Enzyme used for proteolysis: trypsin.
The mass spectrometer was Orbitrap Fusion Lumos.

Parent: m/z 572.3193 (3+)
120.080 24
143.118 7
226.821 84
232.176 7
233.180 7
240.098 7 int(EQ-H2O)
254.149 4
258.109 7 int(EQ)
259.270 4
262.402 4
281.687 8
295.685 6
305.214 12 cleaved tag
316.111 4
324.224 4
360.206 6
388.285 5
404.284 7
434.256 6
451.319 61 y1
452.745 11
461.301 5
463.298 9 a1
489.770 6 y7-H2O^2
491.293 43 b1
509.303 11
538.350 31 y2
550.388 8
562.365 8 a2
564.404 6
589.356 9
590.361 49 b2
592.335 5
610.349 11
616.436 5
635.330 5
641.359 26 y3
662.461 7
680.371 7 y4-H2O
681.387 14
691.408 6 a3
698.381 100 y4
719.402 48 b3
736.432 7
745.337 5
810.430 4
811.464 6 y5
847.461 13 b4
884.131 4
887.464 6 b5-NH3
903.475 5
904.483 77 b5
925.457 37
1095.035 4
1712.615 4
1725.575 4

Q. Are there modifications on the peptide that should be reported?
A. Yes, it has a TMTpro tag on the N-terminus and a TMTpro tag on K10.

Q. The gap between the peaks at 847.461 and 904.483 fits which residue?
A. Gap: 57.022 | Match: glycine (G) | Residue mass: 57.021

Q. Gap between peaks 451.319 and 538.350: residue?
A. The gap equals 87.031 and corresponds to serine (S), which has a residue mass of 87.032.

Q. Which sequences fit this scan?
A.
#1 (+304.21)-WVEQGIGCSK(+304.21) | 0.99

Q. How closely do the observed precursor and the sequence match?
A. Error in ppm: -0.5 (calculated m/z 572.3196).

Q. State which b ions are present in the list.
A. b1, b2, b3, b4 and b5.